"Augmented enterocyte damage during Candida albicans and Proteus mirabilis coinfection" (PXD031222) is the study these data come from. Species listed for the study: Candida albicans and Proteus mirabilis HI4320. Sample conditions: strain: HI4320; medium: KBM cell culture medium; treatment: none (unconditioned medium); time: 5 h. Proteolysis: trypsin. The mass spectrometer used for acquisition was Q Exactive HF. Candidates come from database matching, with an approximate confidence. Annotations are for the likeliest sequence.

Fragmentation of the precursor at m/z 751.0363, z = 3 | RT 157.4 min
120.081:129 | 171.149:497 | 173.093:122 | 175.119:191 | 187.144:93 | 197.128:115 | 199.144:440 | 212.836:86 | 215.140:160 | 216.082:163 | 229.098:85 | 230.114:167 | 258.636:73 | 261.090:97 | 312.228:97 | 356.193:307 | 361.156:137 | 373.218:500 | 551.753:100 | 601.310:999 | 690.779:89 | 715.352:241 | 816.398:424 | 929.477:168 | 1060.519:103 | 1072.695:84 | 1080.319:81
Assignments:
171.149 → a2
173.093 → internal TA
175.119 → y1
187.144 → internal IT-CO
197.128 → internal IT-H2O
199.144 → b2
215.140 → internal IT
229.098 → internal PM
230.114 → internal TQ
261.090 → internal ME
312.228 → b3
356.193 → y3-NH3
373.218 → y3
601.310 → y5
715.352 → y6
816.398 → y7
929.477 → y8
1060.519 → y9
Candidates:
1. VVITATQMMESMITNPMPTR (highly likely, 90%)
Elemental formula: C94H163N25O30S4; Monoisotopic mass: 2250.0881 Da; Precursor mass error: -0.4 ppm; Cleavages seen: 9 of 19; From protein: Pyruvate kinase (pykA, B4EVU2); Location: 279-298